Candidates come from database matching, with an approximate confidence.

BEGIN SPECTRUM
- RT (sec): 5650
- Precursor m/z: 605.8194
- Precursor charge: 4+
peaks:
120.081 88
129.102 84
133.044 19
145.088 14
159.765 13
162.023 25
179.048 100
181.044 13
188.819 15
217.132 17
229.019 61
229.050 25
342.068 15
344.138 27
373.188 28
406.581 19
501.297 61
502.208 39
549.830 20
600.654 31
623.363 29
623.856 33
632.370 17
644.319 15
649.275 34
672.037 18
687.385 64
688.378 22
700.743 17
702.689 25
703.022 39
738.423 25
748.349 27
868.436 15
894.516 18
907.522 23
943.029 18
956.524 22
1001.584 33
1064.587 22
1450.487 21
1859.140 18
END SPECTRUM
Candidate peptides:
1) KIQRFLSQPFQVAEVFTGHMG (90%)
PTMs: none | Calculated mass: 2419.2471 Da | Cleavages seen: 8 of 20 | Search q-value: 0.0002 | Organism: Homo sapiens | Measured neutral mass: 2419.248 Da
What each peak is: 120.08: immonium F | 344.14: y3 | 373.19: int QPF | 501.30: b8²⁺ | 502.21: y5 | 549.83: b9²⁺ | 623.36: b10²⁺ | 649.28: y6 | 687.39: b11²⁺ | 748.35: y7 | 1001.58: b8

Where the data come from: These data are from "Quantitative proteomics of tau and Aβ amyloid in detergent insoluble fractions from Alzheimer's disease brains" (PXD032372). The biological source of the sample is Homo sapiens. Recorded for this sample: material: frontal cortex; clinical group: Alzheimer's disease. Digested with Lys-N. Fragmentation: HCD; instrument: Orbitrap Eclipse.